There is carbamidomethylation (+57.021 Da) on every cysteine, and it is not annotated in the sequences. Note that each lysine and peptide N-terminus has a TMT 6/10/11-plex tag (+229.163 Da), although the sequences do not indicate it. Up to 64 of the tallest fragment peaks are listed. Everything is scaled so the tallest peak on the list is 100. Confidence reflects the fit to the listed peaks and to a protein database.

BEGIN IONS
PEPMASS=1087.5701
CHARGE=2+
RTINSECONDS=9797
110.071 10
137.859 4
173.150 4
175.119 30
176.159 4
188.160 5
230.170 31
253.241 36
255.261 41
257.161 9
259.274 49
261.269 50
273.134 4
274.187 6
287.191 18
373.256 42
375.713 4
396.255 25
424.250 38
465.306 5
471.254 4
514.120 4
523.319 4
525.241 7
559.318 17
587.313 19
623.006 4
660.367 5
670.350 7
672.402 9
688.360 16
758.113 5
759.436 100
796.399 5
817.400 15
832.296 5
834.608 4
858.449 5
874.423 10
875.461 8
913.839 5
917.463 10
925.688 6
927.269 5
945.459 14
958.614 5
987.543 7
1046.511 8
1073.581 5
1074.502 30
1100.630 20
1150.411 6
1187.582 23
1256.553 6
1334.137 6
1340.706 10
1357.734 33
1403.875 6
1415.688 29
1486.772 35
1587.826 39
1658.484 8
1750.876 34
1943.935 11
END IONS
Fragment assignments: 110.07 -> immonium H, 175.12 -> y1, 230.17 -> whole tag, 257.16 -> y2-NH3, 274.19 -> y2, 287.19 -> b1, 373.26 -> y3, 396.26 -> a2, 424.25 -> b2, 471.25 -> y4-NH3, 559.32 -> a3, 587.31 -> b3, 660.37 -> a4, 670.35 -> b4-H2O, 672.40 -> y6, 688.36 -> b4, 759.44 -> y7, 817.40 -> b5, 874.42 -> b6, 917.46 -> a7, 945.46 -> b7, 987.54 -> y9, 1046.51 -> a8, 1074.50 -> b8, 1100.63 -> y10, 1187.58 -> b9, 1340.71 -> y13-NH3, 1357.73 -> y13, 1415.69 -> b11, 1486.77 -> y14, 1587.83 -> y15, 1750.88 -> y16
Putative IDs:
  GHYTEGAELIDSALDVVR	near certain
Error: +1.8 ppm
Cleavages seen: 14 of 17
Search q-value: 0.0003
From protein: Tubulin beta chain (MGAL_10B069054, A0A8B6BWE2)
Position in protein: 104-121
Taxon: Mytilus galloprovincialis
Precursor neutral mass: 2173.126 Da
Residues the ladder does not order: I10-D11, A13-D15

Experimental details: Species sampled: Mytilus galloprovincialis. Digested with trypsin. MS instrument: LTQ Orbitrap Elite.